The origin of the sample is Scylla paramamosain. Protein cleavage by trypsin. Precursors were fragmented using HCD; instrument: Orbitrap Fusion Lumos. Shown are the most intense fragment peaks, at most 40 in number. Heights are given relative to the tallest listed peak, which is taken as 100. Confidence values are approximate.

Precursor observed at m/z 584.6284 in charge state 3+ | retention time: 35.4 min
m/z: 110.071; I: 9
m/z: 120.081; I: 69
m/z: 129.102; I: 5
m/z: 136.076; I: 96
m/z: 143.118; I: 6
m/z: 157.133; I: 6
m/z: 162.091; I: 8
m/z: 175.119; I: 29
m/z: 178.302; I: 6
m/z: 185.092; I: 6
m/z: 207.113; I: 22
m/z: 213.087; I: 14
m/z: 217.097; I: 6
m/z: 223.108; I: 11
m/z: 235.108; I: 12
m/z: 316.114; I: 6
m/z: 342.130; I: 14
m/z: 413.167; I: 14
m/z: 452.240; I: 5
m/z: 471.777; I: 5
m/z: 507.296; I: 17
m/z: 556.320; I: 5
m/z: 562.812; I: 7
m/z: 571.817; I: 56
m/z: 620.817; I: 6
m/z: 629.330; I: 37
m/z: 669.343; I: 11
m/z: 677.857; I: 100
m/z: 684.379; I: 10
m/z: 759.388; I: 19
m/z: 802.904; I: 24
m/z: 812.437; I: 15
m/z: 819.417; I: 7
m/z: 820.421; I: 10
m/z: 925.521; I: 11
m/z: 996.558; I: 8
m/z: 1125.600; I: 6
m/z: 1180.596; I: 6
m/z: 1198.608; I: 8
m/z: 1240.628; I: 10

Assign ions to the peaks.
y1+ +R 175.119, y7++ 471.777, y8++ +A 507.296, y9++ +E 571.817, y10++ +D 629.330, y11++ +P 677.857, y11+++ 452.240, y12++ +Y 759.388, y13++ +S 802.904, b2+ +FS 235.108, y4-NH3+ 556.320, y5-NH3+ 684.379, y6-NH3+ 812.437, y7-NH3+ 925.521, y8-NH3+ 996.558, y9-NH3+ 1125.600, y9-H2O++ 562.812, y10-NH3+ 1240.628, y10-NH3++ 620.817, y11-NH3++ 669.343, b2-H2O+ 217.097, a2+ 207.113, PD-CO internal 185.092, PD internal 213.087, DEA internal 316.114, PDE internal 342.130, PDEA internal 413.167, immonium F 120.081, immonium Y 136.076

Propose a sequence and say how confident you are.
- FSYPDEALQQELRR [very high]